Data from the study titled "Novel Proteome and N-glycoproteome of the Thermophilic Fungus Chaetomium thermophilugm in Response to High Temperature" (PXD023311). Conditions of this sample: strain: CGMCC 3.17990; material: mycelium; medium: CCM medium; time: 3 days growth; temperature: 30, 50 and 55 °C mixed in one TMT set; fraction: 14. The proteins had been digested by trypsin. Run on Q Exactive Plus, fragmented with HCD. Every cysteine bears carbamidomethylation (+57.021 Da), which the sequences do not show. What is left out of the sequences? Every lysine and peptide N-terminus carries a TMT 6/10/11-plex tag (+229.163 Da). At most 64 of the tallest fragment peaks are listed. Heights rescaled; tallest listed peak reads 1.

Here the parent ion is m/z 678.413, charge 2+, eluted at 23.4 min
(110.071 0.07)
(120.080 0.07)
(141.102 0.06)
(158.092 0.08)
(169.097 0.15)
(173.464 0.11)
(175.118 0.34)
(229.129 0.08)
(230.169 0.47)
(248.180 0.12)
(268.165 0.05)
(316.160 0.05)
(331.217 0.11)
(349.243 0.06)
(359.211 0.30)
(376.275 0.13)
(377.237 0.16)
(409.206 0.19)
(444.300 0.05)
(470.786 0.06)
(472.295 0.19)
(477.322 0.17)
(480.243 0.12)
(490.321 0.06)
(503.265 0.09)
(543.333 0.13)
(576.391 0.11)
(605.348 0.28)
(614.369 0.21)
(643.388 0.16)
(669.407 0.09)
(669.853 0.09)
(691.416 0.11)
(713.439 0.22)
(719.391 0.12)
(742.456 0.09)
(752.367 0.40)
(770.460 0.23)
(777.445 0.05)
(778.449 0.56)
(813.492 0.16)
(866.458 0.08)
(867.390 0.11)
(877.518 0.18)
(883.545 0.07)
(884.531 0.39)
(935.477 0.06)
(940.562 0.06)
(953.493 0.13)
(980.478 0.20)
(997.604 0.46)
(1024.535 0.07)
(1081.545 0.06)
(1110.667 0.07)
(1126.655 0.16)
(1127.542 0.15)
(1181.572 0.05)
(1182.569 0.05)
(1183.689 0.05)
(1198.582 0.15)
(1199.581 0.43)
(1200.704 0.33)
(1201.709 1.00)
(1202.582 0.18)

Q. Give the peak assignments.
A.
- 158.092: y1-NH3
- 175.118: y1
- 229.129: y2-NH3
- 230.169: whole tag
- 331.217: a1
- 359.211: b1
- 444.300: a2
- 472.295: b2
- 543.333: b3
- 614.369: b4
- 643.388: y7
- 669.407: parent-H2O^2
- 713.439: b5
- 742.456: y8
- 770.460: b6
- 813.492: y9
- 883.545: b7
- 884.531: y10
- 940.562: b8
- 1110.667: b10

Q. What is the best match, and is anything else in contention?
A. EIAAVGLGGIAR
Certainty: 99%
Probable co-eluting peptide: FIDNFSAGTR, 2+, precursor 678.86. Ions: b2 490.321, b3 605.348, b4 719.391, y7 752.367, b5 866.458, y8 867.390, b6 953.493, y9 980.478, b7 1024.535, b8 1081.545